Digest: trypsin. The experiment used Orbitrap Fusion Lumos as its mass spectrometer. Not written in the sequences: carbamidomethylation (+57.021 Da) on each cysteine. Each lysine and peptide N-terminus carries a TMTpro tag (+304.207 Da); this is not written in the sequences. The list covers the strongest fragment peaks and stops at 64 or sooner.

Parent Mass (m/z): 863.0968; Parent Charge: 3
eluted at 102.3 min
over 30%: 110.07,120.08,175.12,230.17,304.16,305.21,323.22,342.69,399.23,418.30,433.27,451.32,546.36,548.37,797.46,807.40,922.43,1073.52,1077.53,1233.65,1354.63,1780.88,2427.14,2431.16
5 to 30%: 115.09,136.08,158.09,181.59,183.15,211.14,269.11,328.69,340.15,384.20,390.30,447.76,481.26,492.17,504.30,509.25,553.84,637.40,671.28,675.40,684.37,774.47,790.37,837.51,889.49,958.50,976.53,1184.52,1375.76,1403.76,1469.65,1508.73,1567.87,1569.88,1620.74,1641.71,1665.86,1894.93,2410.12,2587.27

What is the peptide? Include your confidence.
QLPFRGDDGIFDDNFIEER - 99%

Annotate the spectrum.
Imm-F = 120.08 | y1-NH3 = 158.09 | y1 = 175.12 | y2 = 304.16 | whole tag = 305.21 | b1 = 433.27 | internal-FDDN = 492.17 | b2 = 546.36 | y6-NH3 = 790.37 | y6 = 807.40 | y7 = 922.43 | y9 = 1184.52 | b8 = 1233.65 | y11 = 1354.63 | a10 = 1375.76 | b10 = 1403.76 | y12 = 1469.65 | y14 = 1641.71 | b12 = 1665.86 | b13 = 1780.88 | b14 = 1894.93 | prec = 2587.27
Further peaks fit a co-eluting peptide: LQEVDSLWK (2+, m/z 863.51): y1 = 451.32 | y2 = 637.40 | b3 = 675.40 | b4 = 774.47 | y4 = 837.51 | b5 = 889.49 | b6 = 976.53